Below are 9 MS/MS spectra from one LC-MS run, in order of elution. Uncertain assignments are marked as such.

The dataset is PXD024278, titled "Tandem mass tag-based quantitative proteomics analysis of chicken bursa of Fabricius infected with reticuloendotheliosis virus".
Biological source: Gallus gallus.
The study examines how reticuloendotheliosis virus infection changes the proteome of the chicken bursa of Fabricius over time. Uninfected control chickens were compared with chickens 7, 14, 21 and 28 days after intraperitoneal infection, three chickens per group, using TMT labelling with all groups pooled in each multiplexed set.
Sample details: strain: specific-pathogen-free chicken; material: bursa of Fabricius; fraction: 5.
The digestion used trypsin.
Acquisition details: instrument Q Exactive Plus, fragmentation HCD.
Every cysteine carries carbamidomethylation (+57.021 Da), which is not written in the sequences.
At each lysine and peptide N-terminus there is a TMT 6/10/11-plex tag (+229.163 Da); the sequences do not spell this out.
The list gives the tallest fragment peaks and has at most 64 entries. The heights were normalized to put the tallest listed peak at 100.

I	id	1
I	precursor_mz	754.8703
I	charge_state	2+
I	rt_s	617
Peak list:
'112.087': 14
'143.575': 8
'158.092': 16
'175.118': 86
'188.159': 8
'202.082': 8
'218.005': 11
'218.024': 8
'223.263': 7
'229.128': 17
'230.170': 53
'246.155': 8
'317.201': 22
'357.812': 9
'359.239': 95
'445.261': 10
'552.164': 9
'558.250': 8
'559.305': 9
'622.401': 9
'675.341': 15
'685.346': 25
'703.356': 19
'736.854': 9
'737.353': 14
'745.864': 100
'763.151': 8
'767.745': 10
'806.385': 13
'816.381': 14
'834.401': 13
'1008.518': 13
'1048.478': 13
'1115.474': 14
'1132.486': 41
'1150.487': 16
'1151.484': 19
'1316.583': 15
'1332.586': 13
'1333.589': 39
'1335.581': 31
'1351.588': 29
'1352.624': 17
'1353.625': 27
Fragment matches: 112.09 immonium R-NH3, 158.09 y1-NH3, 175.12 y1, 202.08 int NS, 229.13 y2-NH3, 230.17 whole tag, 246.16 y2, 317.20 b1, 359.24 y3, 445.26 b2, 559.31 b3, 675.34 y6, 745.86 precursor-H2O++, 816.38 b5-H2O, 834.40 b5, 1132.49 b8-H2O, 1150.49 b8, 1151.48 b8 isotope
Leading candidate: SQNQM(+15.99)NSDIAR (probable, 95%)
Share of listed intensity explained: 59% | From protein: DNA replication licensing factor MCM3 (MCM3, Q5ZMN2) | Neutral mass: 1507.726 Da

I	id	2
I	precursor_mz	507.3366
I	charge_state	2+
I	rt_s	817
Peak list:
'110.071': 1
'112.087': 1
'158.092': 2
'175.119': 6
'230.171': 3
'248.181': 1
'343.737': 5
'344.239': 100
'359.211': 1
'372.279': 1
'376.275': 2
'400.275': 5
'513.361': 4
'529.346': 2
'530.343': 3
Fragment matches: -
Leading candidate: no confident match
Neutral mass: 1012.659 Da

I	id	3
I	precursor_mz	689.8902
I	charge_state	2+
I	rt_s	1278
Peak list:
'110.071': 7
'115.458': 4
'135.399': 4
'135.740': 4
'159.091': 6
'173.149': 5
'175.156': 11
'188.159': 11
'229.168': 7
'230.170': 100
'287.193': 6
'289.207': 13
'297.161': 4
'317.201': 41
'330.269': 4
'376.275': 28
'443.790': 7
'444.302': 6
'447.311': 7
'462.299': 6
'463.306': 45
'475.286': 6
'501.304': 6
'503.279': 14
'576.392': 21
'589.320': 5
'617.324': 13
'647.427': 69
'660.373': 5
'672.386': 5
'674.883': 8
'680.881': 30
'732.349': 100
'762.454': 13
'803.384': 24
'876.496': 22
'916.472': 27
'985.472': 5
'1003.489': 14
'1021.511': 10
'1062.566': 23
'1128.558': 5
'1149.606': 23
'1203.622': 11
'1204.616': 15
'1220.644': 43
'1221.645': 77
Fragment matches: 230.17 whole tag, 376.28 y1, 463.31 y2, 475.29 a2, 503.28 b2, 576.39 y3, 680.88 precursor-H2O++, 803.38 b5, 876.50 y6, 916.47 b6, 1003.49 b7
Leading candidate: CIGDQLSK (uncertain, 40%); alternatively anything else (uncertain, 60%)
Neutral mass: 1377.766 Da

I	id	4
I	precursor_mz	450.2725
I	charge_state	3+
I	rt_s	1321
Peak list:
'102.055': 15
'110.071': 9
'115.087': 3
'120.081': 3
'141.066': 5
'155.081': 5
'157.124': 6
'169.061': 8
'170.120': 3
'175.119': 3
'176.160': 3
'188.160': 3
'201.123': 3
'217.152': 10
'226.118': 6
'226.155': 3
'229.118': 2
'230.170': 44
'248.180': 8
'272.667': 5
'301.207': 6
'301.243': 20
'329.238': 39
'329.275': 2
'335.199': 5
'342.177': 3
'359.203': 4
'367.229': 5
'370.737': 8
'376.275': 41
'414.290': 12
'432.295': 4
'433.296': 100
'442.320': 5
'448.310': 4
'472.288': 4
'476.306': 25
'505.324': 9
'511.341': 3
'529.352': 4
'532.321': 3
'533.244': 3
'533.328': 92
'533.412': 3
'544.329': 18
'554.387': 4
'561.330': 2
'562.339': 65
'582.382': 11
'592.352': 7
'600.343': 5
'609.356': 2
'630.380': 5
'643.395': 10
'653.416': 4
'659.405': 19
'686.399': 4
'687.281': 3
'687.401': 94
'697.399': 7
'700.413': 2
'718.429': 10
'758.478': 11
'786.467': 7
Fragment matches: 102.06 immonium E, 120.08 immonium F, 155.08 int GP, 201.12 int VE-CO, 217.15 y2++, 229.12 int VE, 230.17 whole tag, 272.67 y3-H2O++, 301.24 a1, 329.24 b1, 376.28 y1, 433.30 y2, 448.31 a2, 476.31 b2, 533.33 b3, 544.33 y3-H2O, 562.34 y3, 630.38 b4, 643.40 y4-H2O, 659.41 a5, 687.40 b5, 700.41 y5-H2O, 718.43 y5, 758.48 a6, 786.47 b6
Leading candidate: VFGPGVEGK at M+1 (probable, 90%)
Share of listed intensity explained: 77% | Neutral mass: 1347.796 Da (M+1 peak)

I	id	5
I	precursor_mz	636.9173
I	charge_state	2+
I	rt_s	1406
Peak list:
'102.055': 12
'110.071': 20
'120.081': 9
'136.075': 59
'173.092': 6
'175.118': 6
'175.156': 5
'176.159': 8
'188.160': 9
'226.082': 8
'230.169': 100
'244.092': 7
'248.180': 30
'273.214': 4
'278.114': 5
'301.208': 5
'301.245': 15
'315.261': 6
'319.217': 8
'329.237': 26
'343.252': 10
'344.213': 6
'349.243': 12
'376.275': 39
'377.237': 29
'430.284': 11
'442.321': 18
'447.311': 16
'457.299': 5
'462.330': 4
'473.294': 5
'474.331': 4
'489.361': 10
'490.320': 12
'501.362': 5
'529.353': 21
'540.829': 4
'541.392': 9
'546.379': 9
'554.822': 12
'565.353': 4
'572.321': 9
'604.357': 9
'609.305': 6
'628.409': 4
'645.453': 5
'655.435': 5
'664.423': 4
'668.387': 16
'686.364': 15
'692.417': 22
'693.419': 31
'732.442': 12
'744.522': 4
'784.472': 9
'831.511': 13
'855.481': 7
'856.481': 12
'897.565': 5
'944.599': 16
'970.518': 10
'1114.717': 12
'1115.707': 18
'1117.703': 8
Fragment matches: 102.06 immonium E, 230.17 whole tag, 301.25 a1, 329.24 b1, 376.28 y1, 442.32 b2, 489.36 y2, 541.39 b3, 628.41 precursor-NH3++, 655.44 b4, 732.44 y4, 784.47 b5, 831.51 y5, 897.57 b6, 944.60 y6
Leading candidate: VIVNEIK (probable, 90%)
Share of listed intensity explained: 35% | From protein: Nuclear pore complex protein Nup50 (NUP50, A0A8V0YFU8) | Neutral mass: 1271.820 Da

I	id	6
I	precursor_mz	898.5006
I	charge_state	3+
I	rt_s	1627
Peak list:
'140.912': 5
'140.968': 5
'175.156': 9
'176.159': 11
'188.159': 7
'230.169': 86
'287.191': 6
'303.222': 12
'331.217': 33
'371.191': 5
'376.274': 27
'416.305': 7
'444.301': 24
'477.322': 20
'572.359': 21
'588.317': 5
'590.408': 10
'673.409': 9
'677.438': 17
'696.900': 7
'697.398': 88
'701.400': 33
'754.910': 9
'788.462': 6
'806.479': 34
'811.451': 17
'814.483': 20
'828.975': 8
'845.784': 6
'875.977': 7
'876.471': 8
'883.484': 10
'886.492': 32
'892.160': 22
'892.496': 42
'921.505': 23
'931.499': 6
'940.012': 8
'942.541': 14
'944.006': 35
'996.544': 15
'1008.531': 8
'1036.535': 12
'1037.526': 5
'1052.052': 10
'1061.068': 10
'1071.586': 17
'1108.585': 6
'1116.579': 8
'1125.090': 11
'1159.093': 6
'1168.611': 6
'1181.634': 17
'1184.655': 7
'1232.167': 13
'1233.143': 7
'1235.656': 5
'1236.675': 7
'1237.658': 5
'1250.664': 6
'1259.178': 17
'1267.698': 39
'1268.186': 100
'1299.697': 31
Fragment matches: -
Leading candidate: no peptide assigned
Neutral mass: 2692.480 Da

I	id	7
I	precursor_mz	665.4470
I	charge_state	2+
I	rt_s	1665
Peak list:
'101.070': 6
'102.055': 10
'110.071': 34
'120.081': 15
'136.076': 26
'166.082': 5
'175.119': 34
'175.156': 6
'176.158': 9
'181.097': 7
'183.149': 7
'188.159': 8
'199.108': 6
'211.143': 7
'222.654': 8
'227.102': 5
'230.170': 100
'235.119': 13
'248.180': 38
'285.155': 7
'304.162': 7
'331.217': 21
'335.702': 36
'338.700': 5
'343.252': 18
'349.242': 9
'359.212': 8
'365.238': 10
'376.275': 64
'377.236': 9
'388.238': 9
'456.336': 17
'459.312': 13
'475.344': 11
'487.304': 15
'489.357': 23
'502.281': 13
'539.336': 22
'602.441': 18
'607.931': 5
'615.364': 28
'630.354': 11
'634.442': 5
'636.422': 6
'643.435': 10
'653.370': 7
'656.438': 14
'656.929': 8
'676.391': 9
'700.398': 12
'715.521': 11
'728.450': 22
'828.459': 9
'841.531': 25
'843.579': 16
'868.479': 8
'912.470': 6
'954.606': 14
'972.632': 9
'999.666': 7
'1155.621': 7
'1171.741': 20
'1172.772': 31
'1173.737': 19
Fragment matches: 101.07 immonium Q, 230.17 whole tag, 285.16 int GVQ, 331.22 b1, 376.28 y1, 388.24 b2, 459.31 a3, 487.30 b3, 489.36 y2, 602.44 y3, 615.36 b4, 656.44 precursor-H2O++, 656.93 precursor-NH3++, 715.52 y4, 728.45 b5, 841.53 b6, 843.58 y5, 954.61 b7, 999.67 y7
Leading candidate: TGVQILLK (probable, 95%)
Share of listed intensity explained: 42% | From protein: Clustered mitochondria protein homolog (CLUH, A0A8V1AMV9) | Neutral mass: 1328.879 Da

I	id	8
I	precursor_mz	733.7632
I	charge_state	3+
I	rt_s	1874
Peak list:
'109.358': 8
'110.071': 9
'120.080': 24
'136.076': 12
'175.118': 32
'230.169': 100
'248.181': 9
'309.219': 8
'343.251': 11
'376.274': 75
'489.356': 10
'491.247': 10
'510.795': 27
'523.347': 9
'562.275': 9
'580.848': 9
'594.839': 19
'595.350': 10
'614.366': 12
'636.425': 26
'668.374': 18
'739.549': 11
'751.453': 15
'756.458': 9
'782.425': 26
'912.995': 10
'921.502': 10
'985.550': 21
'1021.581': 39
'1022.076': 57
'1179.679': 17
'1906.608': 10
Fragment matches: 120.08 immonium F, 230.17 whole tag, 376.27 y1, 489.36 y2, 491.25 b2, 510.80 b5++, 562.28 b3, 594.84 b7++, 636.43 y3, 668.37 b8++, 751.45 y4, 782.43 b10++, 1179.68 y8
Leading candidate: TCATKPAFLDFLK (secure, 99%)
Share of listed intensity explained: 56% | From protein: Rho guanine nucleotide exchange factor 10 (ARHGEF10, A0A8V0XDF6) | Neutral mass: 2198.268 Da

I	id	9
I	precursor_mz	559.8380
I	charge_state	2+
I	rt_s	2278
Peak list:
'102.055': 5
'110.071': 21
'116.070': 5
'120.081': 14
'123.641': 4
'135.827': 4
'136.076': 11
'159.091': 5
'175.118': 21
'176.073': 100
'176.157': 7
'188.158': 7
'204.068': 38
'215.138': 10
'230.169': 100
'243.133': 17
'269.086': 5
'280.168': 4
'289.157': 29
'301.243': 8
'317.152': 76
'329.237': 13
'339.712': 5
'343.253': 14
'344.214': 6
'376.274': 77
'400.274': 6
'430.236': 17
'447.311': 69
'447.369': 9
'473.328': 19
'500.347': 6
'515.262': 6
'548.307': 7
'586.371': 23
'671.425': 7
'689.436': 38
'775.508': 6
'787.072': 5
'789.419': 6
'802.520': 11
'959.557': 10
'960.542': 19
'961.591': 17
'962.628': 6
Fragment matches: -
Leading candidate: unknown
Neutral mass: 1117.661 Da